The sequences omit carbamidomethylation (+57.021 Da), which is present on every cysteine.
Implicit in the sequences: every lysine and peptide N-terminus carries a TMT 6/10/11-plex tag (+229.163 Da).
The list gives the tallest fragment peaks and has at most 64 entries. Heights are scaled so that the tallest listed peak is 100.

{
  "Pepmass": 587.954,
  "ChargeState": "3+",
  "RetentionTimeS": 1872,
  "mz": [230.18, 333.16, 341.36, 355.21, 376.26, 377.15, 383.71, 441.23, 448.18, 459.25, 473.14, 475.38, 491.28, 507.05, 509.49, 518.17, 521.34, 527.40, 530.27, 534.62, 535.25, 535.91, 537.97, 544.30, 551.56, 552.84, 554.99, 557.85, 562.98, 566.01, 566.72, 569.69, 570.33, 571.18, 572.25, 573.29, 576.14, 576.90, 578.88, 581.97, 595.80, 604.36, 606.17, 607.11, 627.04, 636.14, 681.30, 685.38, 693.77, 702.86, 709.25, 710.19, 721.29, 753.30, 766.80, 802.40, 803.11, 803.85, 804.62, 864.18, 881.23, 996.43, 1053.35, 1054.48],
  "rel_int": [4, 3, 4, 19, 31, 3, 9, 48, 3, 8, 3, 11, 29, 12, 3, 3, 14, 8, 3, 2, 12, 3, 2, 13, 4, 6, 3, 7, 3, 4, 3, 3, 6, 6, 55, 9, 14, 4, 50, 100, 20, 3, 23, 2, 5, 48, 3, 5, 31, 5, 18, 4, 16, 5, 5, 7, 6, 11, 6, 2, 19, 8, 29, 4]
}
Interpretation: TAGIHGDCDDDK, probability 0.99
Modified residues: only the fixed ones | Share of listed intensity explained: 76% | Backbone bonds with an ion: 9 of 11 | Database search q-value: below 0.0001 | Neutral mass: 1760.840 Da | Order taken from the database: T1-G3
Ions assigned: y1 = 376.26, y2 = 491.28, y3 = 606.17, y4 = 721.29, y5 = 881.23, y6 = 996.43, y7 = 1053.35, y7++ = 527.40, y8++ = 595.80, b3 = 459.25, b4 = 572.25, b5 = 709.25, b5++ = 355.21, b6++ = 383.71, b8++ = 521.34, b9++ = 578.88, b10++ = 636.14, b11++ = 693.77, a4 = 544.30, b7++ or y5++ = 441.23, parent-H2O+++ = 581.97, y1 isotope = 377.15, b4 isotope = 573.29, y3 isotope = 607.11, b5 isotope = 710.19, y7 isotope = 1054.48

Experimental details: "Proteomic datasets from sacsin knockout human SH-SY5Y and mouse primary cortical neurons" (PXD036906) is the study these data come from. Species of origin: Mus musculus. The peptides result from digestion with trypsin. How were the ions fragmented? By CID. Expect fragment mass errors of up to 0.5 m/z.